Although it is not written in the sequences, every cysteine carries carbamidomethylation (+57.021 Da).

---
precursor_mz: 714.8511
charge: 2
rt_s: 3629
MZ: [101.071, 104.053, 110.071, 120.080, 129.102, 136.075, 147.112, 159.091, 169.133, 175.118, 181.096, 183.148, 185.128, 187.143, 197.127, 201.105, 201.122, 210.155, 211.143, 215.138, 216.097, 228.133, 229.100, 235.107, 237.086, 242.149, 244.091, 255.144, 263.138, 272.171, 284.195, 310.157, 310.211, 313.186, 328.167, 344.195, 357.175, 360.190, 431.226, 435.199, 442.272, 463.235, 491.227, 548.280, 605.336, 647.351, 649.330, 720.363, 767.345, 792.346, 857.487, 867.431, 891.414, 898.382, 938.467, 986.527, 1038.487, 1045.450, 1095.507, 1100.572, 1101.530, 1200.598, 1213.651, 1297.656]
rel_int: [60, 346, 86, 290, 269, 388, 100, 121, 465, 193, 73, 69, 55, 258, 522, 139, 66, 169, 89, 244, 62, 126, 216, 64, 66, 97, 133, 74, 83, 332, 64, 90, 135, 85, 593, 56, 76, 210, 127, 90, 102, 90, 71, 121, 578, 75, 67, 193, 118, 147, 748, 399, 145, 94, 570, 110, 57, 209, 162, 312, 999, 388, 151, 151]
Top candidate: MPVYAFDYGIPR - 99%
Mods: none | Share of listed intensity explained: 62% | Bonds covered: 10 of 11 | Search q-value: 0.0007 | Protein match: Protocadherin-like protein (LOC116305383, A0A6P8IZC5) | Neutral mass: 1427.688 Da | Stretches of unproven order: G9-I10
Ion assignments: 1101.53 (y9), 328.17 (b3), 605.34 (y5), 938.47 (y8), 197.13 (int. PV), 169.13 (int. PV-CO), 867.43 (y7), 1200.60 (y10), 136.08 (imm. Y), 104.05 (imm. M), 272.17 (y2), 120.08 (imm. F), 229.10 (b2), 360.19 (int. PVY), 175.12 (y1), 720.36 (y6), 1297.66 (y11), 201.11 (a2), 431.23 (int. PVYA), 442.27 (y4), 463.24 (a4), 310.16 (b3-H2O), 211.14 (int. IP), 263.14 (int. VY), 255.14 (y2-NH3), 491.23 (b4), 183.15 (int. IP-CO), 649.33 (y11 2+), 235.11 (int. YA)

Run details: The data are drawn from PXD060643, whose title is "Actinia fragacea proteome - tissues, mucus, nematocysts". The specimen is from Actinia fragacea. Experimental condition: extract: SDT buffer protein extract, trypsin digest. Digestion protease: trypsin. Spectra were acquired by HCD fragmentation; the instrument was Q Exactive HF.